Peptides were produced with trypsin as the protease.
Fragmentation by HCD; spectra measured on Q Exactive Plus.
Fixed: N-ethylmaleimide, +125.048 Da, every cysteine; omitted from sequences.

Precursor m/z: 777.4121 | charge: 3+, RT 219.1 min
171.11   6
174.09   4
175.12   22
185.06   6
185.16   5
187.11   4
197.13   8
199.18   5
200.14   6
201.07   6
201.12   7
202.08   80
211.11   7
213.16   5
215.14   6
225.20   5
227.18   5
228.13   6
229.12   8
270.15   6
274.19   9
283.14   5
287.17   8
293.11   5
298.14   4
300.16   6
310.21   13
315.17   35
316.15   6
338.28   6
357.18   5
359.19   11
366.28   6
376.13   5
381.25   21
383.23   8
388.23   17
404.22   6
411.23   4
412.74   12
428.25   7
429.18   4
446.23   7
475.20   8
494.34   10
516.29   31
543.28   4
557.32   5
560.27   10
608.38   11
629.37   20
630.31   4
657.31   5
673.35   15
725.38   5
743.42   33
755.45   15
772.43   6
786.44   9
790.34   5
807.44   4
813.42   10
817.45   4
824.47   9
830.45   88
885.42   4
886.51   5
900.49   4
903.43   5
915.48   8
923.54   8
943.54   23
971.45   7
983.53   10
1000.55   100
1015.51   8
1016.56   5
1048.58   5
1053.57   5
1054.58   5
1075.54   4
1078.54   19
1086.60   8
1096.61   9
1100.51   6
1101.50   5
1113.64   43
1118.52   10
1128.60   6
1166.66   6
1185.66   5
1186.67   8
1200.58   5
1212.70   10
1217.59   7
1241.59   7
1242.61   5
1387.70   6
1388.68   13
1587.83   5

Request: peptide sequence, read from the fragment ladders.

Since the precursor at m/z 777.4121 has charge 3+, its neutral mass is 2329.214 Da.

y series from the C-terminal end, starting value H2O + H+ (19.018):
y1 175.12: +156.10 = R
y2 274.19: +99.07 = V
y3 388.23: +114.04 = N
y4 516.29: +128.06 = Q
y5 629.37: +113.08 = L/I
y6 743.42: +114.05 = N
y7 830.45: +87.03 = S
y8 943.54: +113.09 = L/I
y9 1000.55: +57.01 = G
y10 1113.64: +113.09 = L/I
y11 1212.70: +99.06 = V
Going from the last y ion to the whole peptide (MH+): 1117.52 = residues left unassigned

b ions read from the N-terminal end; the starting point is a proton (1.007):
b2 202.08: +201.07 = possibly N + S
b3 315.17: +113.09 = L/I
b4 428.25: +113.08 = L/I
b5 543.28: +115.03 = D
b6 630.31: +87.03 = S
b8 971.45: +341.14 = possibly C(+125.05) + L/I
b9 1118.52: +147.07 = F
b10 1217.59: +99.07 = V
b12 1387.70: +170.11 = possibly A + V, or G + L/I

The steps fix [201.07 Da]LLDS[341.14 Da]FVLGLSNLQNVR, where a mass stands for residues that they leave open. Mass does not tell L from I, so L stands for either.

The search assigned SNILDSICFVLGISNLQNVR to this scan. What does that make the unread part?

The gap of 201.07 is SN, calculated 201.075.
The gap of 341.14 is IC(nem), calculated 341.141.
The whole peptide comes to 2329.210 Da, against 2329.214 measured.

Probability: 99%
Peaks accounted for:
- 1000.55: y9+
- 830.45: y7+
- 202.08: b2+
- 1113.64: y10+
- 315.17: b3+
- 743.42: y6+
- 516.29: y4+
- 943.54: y8+
- 175.12: y1+
- 629.37: y5+
- 388.23: y3+
- 1118.52: b9+
- 983.53: y9-NH3+
- 1212.70: y11+
- 813.42: y7-NH3+
- 274.19: y2+
- 1096.61: y10-NH3+
- 229.12: int. LD
- 287.17: a3+
- 475.20: int. CFV
- 1217.59: b10+
- 201.12: int. SI
- 428.25: b4+
- 971.45: b8+
- 185.06: b2-NH3+
- 171.11: int. LG
- 1100.51: b9-H2O+
- 316.15: int. LDS
- 228.13: int. NI
- 1387.70: b12+
- 200.14: int. NI-CO
- 227.18: int. IL
- 185.16: int. VL-CO
- 199.18: int. IL-CO
- 557.32: y10++
- 213.16: int. VL
- 1101.50: b9-NH3+
- 725.38: b7-H2O+
- 376.13: int. CF
- 429.18: int. SIC
- 411.23: b4-NH3+
- 630.31: b6+
- 174.09: a2+
- 543.28: b5+
- 298.14: b3-NH3+